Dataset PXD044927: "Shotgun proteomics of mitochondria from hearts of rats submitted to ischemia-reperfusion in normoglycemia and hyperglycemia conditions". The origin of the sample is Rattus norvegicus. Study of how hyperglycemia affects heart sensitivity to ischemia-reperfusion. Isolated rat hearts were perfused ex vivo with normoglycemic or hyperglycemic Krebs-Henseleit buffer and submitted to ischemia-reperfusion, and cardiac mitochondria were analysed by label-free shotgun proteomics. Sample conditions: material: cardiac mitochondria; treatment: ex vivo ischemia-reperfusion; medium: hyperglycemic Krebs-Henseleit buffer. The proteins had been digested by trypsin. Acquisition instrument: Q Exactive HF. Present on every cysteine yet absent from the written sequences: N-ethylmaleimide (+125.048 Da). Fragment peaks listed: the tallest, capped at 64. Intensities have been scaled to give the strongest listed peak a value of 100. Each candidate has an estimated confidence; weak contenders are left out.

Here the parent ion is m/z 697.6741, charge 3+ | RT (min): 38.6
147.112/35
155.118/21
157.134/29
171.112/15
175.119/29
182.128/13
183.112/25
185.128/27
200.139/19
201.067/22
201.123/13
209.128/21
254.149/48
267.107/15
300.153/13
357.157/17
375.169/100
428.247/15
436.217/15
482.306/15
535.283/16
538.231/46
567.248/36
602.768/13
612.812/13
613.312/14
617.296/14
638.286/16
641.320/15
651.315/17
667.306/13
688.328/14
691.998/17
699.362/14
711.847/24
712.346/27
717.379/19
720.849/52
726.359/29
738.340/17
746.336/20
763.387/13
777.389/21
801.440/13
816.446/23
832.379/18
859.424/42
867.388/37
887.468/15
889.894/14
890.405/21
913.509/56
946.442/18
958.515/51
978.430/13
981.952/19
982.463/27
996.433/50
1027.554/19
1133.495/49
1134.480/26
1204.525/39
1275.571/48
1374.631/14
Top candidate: KALDSTTVAAHESEIYCK
Probability: 0.99
PTMs: only the fixed ones
Monoisotopic mass: 2089.9990 Da
Mass error: +0.7 ppm
Share of listed intensity explained: 67%
Backbone bonds with an ion: 15 of 17
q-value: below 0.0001
Protein: Cysteine and glycine-rich protein 3 (Csrp3, P50463)
Taxon: Rattus norvegicus
Neutral mass: 2090.000 Da
Stretches of unproven order: S5-T6, S13-E14
Peak identities: 147.11: y1, 157.13: int AL-CO, 171.11: int VA, 182.13: b2-H2O, 183.11: b2-NH3, 185.13: int AL, 200.14: b2, 201.12: int TV, 267.11: int HE, 300.15: b6-NH3 2+, 357.16: y2-H2O, 375.17: y2, 428.25: b4, 538.23: y3, 567.25: y8 2+, 602.77: y9 2+, 612.81: b12 2+, 613.31: b12 2+ iso1, 638.29: y10 2+, 651.32: y4, 692.00: precursor-NH3 3+, 699.36: b7-H2O, 711.85: b14-H2O 2+, 712.35: b14-NH3 2+, 717.38: b7, 720.85: b14 2+, 738.34: y12 2+, 777.39: b15 2+, 816.45: b8, 832.38: y14 2+, 867.39: y6, 889.89: y15 2+, 946.44: y16 2+, 958.52: b10, 978.43: y7-H2O, 981.95: y17 2+, 996.43: y7, 1133.50: y8, 1204.53: y9, 1275.57: y10, 1374.63: y11